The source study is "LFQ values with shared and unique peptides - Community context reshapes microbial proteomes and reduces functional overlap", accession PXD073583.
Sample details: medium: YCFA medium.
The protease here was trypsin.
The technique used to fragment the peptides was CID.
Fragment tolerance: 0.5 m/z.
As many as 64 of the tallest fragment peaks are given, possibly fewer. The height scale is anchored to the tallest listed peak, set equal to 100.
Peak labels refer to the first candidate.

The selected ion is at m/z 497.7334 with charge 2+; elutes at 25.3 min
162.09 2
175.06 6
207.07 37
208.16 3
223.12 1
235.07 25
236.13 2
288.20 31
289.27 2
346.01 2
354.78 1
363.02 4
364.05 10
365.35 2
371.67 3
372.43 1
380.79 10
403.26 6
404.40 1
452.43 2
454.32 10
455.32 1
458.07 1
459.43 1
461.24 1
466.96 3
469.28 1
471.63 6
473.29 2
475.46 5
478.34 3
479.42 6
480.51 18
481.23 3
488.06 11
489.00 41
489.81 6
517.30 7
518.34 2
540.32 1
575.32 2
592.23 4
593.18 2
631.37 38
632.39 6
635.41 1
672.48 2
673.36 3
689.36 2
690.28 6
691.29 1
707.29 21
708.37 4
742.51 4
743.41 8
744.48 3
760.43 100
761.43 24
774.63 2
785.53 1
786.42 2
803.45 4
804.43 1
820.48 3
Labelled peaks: 175.06 is y(1) +R, 288.20 is y(2) +I, 403.26 is y(3) +D, 517.30 is y(4) +N, 631.37 is y(5) +N, 760.43 is y(6) +E, 380.79 is y(6)++, 454.32 is y(7)++ +F, 235.07 is b(2) +SF, 364.05 is b(3) +E, 478.34 is b(4) +N, 592.23 is b(5) +N, 707.29 is b(6) +D, 820.48 is b(7) +I, 742.51 is y(6)-H2O, 743.41 is y(6)-NH3, 690.28 is b(6)-NH3, 803.45 is b(7)-NH3, 207.07 is a(2), 489.00 is parent-H2O++, 404.40 is y(3) isotope, 518.34 is y(4) isotope, 593.18 is b(5) isotope, 632.39 is y(5) isotope, 691.29 is b(6)-NH3 isotope, 708.37 is b(6) isotope, 744.48 is y(6)-NH3 isotope, 761.43 is y(6) isotope, 804.43 is b(7)-NH3 isotope
Proposed sequence: SFENNDIR (firm, 99%)
Chemical formula: C41H63N13O16; Share of listed intensity explained: 80%; Cleavages seen: 7 of 7; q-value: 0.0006; Protein match: Phosphate:Na+ symporter (SAMN02745229_03229, A0A1M6BVN1); Residues: 486-493; Residues whose order the peaks leave open: none